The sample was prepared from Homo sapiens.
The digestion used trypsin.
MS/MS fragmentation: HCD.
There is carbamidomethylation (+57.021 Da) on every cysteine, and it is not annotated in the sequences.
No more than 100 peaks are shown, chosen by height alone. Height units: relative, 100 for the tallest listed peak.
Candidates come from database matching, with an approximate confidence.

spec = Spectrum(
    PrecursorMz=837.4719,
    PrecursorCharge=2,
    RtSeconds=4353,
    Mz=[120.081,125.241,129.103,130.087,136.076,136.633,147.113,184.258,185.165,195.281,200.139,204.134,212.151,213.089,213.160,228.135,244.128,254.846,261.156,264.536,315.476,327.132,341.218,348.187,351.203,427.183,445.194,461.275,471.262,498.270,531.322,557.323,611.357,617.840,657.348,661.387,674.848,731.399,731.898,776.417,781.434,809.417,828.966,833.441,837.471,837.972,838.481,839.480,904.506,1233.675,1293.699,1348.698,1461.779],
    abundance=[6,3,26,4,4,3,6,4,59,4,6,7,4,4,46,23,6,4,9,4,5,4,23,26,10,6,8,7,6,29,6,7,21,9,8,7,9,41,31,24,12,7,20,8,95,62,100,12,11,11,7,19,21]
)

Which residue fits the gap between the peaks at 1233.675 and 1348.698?
That is a gap of 115.023, so it matches aspartate (D) (residue mass 115.027).

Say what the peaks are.
838.481 = prec(2+)+2i, 837.471 = prec(2+), 837.972 = prec(2+)+i, 185.165 = a2, 213.160 = b2, 731.399 = y13(2+), 731.898 = y13(2+)+i, 498.270 = b9-H2O(2+), 129.103 = y1-H2O, 348.187 = y3, 776.417 = y7, 1461.779 = y13, 828.966 = prec-NH3(2+), 1348.698 = y12, 1233.675 = y11, 904.506 = y8, 261.156 = y2, 674.848 = y12(2+), 657.348 = b6, 445.194 = IDSE internal, 557.323 = y5-NH3, 461.275 = y4, 661.387 = y6, 147.113 = y1, 244.128 = y2-NH3, 130.087 = y1-NH3

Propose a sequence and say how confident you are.
IVIDSEIKDSLLSNK
Confidence in the match: very high